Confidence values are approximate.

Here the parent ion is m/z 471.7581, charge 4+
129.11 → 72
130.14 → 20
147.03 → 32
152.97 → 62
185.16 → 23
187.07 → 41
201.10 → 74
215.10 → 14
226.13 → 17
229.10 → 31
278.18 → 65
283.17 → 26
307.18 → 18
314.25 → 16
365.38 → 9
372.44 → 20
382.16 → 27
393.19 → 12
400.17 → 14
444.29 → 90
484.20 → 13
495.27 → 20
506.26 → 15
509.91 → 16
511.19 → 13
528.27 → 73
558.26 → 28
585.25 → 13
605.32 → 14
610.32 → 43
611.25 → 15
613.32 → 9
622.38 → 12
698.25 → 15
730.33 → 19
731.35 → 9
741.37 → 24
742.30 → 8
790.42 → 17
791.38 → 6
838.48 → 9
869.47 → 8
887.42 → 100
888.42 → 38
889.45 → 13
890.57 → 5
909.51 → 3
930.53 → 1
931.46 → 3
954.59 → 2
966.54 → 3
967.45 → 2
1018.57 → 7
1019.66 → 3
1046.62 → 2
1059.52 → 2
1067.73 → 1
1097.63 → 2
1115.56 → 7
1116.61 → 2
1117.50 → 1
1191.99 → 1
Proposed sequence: DVKGQIGAPMPGKVIDMK
Reliability: confident, 99%
Mods: none; Formula: C82H142N22O24S2; Matched intensity: 66%; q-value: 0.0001
Peak identities:
  129.11 y1-H2O
  147.03 y1
  187.07 a2
  201.10 b4 2+
  215.10 b2
  278.18 y2
  382.16 b4-H2O
  393.19 y3
  400.17 b4
  444.29 y8 2+
  506.26 y4
  509.91 y9 2+
  511.19 b5-NH3
  528.27 b5
  558.26 y10 2+
  605.32 y5
  613.32 a6 or y12-H2O 2+
  622.38 y12 2+
  698.25 b7
  741.37 a8
  790.42 y7
  791.38 y7 13C
  869.47 b17 2+ or y8-H2O
  887.42 y8
  888.42 y8 13C
  1018.57 y9
  1019.66 y9 13C
  1115.56 y10
  1116.61 y10 13C

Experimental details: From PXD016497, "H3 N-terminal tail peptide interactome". The sample analysed here came from Xenopus laevis. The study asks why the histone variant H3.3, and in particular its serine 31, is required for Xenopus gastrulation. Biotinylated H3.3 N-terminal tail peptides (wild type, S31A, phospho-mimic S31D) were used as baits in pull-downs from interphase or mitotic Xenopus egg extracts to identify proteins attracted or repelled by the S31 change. Sample details: material: egg extract; extract: biotinylated H3.3 N-terminal tail peptide pull-down, streptavidin beads. The digest was prepared with trypsin. Spectra were recorded on Orbitrap Fusion using HCD fragmentation. Fragment masses are of low resolution, good to about 0.5 m/z.